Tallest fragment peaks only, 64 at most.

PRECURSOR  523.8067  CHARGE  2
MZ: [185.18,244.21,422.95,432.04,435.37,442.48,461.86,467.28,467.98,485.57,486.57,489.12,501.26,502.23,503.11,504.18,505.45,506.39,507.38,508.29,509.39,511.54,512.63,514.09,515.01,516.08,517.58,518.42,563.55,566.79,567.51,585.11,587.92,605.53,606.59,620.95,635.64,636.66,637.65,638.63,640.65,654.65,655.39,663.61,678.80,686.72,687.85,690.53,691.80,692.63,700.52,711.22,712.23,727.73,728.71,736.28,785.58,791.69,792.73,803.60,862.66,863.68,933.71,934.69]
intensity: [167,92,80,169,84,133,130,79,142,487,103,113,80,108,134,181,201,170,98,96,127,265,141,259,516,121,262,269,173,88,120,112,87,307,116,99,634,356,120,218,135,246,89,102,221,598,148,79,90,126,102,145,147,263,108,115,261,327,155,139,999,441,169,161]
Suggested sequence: IAAWTFLPK, 99%
PTMs: none
Formula: C53H79N11O11
Observed mass: 1045.599 Da
Stretches of unproven order: T5-F6, P8-K9
Ions assigned: 185.18 b(2); 244.21 y(2); 432.04 y(7)(2+); 442.48 b(4); 467.28 y(8)(2+); 515.01 prec-18(2+); 605.53 y(5); 606.59 y(5) isotope; 690.53 b(6); 785.58 b(7)-18; 791.69 y(6); 792.73 y(6) isotope; 803.60 b(7); 862.66 y(7); 863.68 y(7) isotope; 933.71 y(8)

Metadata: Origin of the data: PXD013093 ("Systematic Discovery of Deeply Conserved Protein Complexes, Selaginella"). The analysed material came from Selaginella moellendorffii. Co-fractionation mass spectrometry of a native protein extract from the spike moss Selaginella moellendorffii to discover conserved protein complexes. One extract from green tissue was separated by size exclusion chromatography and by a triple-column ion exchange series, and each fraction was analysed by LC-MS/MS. For digestion, trypsin was used. Analysis was carried out on Orbitrap Fusion Lumos. MS2 resolution: low (0.5 m/z tolerance).